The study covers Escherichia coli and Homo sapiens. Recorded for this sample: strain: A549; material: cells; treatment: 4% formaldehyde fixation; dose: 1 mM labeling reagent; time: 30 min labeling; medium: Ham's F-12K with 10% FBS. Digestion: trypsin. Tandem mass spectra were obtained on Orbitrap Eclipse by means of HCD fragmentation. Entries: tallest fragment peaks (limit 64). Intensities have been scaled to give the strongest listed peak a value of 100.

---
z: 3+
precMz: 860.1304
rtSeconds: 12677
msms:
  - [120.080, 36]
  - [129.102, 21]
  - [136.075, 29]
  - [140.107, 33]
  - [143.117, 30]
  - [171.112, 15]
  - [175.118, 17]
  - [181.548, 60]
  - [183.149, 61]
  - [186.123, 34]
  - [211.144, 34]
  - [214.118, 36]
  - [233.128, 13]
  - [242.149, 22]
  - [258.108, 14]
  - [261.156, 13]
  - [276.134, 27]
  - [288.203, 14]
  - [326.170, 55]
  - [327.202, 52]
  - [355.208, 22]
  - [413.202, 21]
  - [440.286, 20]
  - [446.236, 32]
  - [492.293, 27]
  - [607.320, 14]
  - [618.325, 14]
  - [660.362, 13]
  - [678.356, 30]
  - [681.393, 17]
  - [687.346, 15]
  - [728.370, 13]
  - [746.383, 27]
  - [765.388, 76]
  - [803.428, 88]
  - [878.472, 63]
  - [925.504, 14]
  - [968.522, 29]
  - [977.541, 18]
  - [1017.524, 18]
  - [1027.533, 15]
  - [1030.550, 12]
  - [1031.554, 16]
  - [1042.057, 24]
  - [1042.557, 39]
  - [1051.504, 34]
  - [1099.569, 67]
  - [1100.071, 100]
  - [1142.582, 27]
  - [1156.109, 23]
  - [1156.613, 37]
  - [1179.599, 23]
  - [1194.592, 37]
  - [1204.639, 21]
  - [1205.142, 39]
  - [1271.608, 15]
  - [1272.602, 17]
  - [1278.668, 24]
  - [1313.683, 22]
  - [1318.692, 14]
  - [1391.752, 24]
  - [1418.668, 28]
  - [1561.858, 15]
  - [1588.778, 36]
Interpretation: GIPLDFSSSLGIIVKDFETIGQNK [confident]
PTMs: none
Elemental formula: C117H188N28O37
Theoretical neutral mass: 2577.3690 Da
Explained intensity: 43%
Backbone bonds with an ion: 13 of 23
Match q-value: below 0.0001
From protein: Myoferlin (MYOF, Q9NZM1)
Measured neutral mass: 2577.369 Da
Fragment matches: y2 = 261.156 | y4 = 446.236 | y6 = 660.362 | y9 = 1051.504 | y10 = 1179.599 | y11 = 1278.668 | y12 = 1391.752 | y14 = 1561.858 | y18^2 = 968.522 | y19^2 = 1042.057 | y20^2 = 1099.569 | y21^2 = 1156.109 | y22^2 = 1204.639 | y22^3 = 803.428 | b2 = 171.112 | b10 = 1017.524 | y1-18 = 129.102 | a2 = 143.117 | int(PLD) = 326.170 | F immonium = 120.080 | y19^2 M+1 = 1042.557 | y20^2 M+1 = 1100.071 | y21^2 M+1 = 1156.613 | y22^2 M+1 = 1205.142
Probably mixed in: NVLITSALPYVNNVPHLGNIIGC[Carbamidomethyl]VLSADVFAR (4+, m/z 859.97): y1 = 175.118 | b2 = 214.118 | b3 = 327.202 | b4 = 440.286 | y4 = 492.293 | y5 = 607.320 | y6 = 678.356 | y7 = 765.388 | y8 = 878.472 | y9 = 977.541 | y11 = 1194.592